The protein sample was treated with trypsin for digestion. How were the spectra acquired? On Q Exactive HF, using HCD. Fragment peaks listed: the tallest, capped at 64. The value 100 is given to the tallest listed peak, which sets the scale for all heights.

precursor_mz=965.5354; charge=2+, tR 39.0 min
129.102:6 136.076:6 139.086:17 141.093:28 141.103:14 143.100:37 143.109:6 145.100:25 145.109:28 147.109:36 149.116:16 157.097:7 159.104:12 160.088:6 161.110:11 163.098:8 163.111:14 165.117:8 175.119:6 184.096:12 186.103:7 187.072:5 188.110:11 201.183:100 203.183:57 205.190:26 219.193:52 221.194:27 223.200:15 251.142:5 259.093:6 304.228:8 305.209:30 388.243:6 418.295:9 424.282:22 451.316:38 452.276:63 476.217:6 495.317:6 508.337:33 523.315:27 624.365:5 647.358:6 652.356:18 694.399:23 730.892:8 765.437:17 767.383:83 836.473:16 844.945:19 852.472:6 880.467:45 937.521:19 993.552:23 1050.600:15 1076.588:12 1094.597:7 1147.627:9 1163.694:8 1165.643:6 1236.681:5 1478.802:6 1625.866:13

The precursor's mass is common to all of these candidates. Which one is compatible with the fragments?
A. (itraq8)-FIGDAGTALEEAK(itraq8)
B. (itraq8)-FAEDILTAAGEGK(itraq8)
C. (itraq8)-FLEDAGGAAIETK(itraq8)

Answer: B

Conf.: 99%
Fragment matches: 451.316 = y_1+; 508.337 = y_2+; 694.399 = y_4+; 765.437 = y_5+; 836.473 = y_6+; 937.521 = y_7+; 1050.600 = y_8+; 1163.694 = y_9+; 1478.802 = y_12+; 452.276 = b_1+; 523.315 = b_2+; 652.356 = b_3+; 767.383 = b_4+; 880.467 = b_5+; 993.552 = b_6+; 1094.597 = b_7+; 1165.643 = b_8+; 1236.681 = b_9+; 730.892 = y_12-H2O++; 1076.588 = b_7-H2O+; 1147.627 = b_8-H2O+; 424.282 = a_1+; 495.317 = a_2+; 624.365 = a_3+; 852.472 = a_5+; 187.072 = internal-GE; 305.209 = cleaved tag